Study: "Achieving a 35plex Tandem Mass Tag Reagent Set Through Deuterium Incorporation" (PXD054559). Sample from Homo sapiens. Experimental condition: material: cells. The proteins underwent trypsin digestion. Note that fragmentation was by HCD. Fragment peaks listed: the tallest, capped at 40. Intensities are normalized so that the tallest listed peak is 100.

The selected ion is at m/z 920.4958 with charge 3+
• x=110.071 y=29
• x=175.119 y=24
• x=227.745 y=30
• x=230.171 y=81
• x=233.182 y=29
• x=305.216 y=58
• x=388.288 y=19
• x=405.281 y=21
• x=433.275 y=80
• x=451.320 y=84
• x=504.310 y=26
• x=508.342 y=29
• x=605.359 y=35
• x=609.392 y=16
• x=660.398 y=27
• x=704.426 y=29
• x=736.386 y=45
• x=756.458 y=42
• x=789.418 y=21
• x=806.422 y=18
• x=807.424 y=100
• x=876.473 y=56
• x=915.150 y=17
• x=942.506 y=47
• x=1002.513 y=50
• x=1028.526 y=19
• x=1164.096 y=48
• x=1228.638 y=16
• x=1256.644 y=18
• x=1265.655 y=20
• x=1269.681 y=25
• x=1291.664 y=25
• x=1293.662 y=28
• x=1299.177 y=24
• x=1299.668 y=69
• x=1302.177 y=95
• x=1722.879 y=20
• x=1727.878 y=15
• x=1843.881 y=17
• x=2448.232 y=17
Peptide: (tmtpro)-QATVGDIN(deam)TERPGMLDFTGK(tmtpro)
Match probability: 65%
Close rivals: (tmtpro)-QATVGDINTERPGMLDFTGK(tmtpro) as its M+1 isotope (20%)
The 1 Da shift has two readings: isotope or deamidation.
Taxon: Homo sapiens
Peak annotations (top candidate):
451.320  y1
433.275  b1
305.216  whole tag
876.473  b6
1002.513  b16 2+
1164.096  y19 2+
942.506  y14 2+
756.458  y4
605.359  b3
704.426  b4
508.342  y2
504.310  b2
1269.681  y9
405.281  a1
1028.526  y16 2+
609.392  y3